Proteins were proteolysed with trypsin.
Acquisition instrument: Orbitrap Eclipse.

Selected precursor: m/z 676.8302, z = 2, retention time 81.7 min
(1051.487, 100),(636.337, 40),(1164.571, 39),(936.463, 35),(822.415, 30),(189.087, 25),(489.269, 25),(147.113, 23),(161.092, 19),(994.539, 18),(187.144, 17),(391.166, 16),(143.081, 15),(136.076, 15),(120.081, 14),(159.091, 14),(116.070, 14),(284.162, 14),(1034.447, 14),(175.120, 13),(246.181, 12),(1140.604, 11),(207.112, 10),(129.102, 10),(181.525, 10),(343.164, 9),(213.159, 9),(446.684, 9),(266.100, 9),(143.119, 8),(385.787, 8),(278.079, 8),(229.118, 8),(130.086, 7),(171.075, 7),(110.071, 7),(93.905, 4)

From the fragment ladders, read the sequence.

The neutral mass calculated from the precursor m/z 676.8302 and charge 2+ is 1351.646 Da.

Reading the y ions from the C-terminus, with water plus a proton (19.018) as the start:
y1 147.113: +128.095 = K
y2 246.181: +99.068 = V
y4 489.269: +243.088 = maybe D + Q, or E + N, or G + W; order not shown
y5 636.337: +147.068 = F
y6 822.415: +186.078 = W
y7 936.463: +114.048 = N
y8 1051.487: +115.024 = D
y9 1164.571: +113.084 = L/I
From the final y ion to the full peptide (MH+): 188.08 = maybe S + T; order not shown

So far the sequence reads (188.08 Da)LDNWF(243.088 Da)VK, with masses in place of the unread parts. I and L are not distinguished.

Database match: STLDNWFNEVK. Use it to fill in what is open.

188.08: ST, 188.080 by calculation
243.088: NE, 243.086 by calculation
The peptide's calculated mass is 1351.641 Da.

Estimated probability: 0.99
Identified fragments: 1051.49 (y8), 636.34 (y5), 1164.57 (y9), 936.46 (y7), 822.42 (y6), 189.09 (b2), 489.27 (y4), 147.11 (y1), 161.09 (a2), 120.08 (Imm-F), 159.09 (Imm-W), 284.16 (b3-H2O), 246.18 (y2), 129.10 (y1-H2O), 343.16 (internal LDN), 229.12 (internal LD), 130.09 (y1-NH3), 171.08 (b2-H2O)